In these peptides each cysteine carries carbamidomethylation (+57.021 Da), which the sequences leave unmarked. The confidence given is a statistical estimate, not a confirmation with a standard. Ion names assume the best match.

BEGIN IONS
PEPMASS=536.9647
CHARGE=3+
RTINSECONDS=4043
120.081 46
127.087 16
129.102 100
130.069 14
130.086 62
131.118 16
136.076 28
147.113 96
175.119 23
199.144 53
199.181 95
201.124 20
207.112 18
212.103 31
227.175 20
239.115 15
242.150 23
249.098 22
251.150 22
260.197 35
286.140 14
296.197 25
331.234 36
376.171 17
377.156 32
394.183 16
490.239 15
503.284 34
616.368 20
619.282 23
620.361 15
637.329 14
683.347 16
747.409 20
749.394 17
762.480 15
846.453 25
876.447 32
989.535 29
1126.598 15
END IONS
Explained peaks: 129.102 is y1-H2O, 130.086 is y1-NH3, 147.113 is y1, 199.181 is a2, 227.175 is b2, 242.150 is int LQ, 251.150 is int HL, 260.197 is y2, 286.140 is int LGD, 331.234 is y3, 394.183 is int QQH, 503.284 is y5, 616.368 is y6, 683.347 is y12-NH3^2, 747.409 is y7, 876.447 is y8, 989.535 is y9, 1126.598 is y10
Plausible peptides:
1) ILQQHLEMLGDALK 0.99
Formula: C71H121N19O21S | Calculated mass: 1607.8705 Da | Intensity explained: 58% | Backbone bonds with an ion: 10 of 13 | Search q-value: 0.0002 | Protein match: cysteine-S-conjugate beta-lyase (TDE_2410, Q73JK8) | Taxon: Treponema denticola | Precursor neutral mass: 1607.872 Da | Residues the ladder does not order: G10-D11

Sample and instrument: Taxon: Treponema denticola ATCC 35405. The protease here was trypsin. For these measurements the instrument was Q Exactive.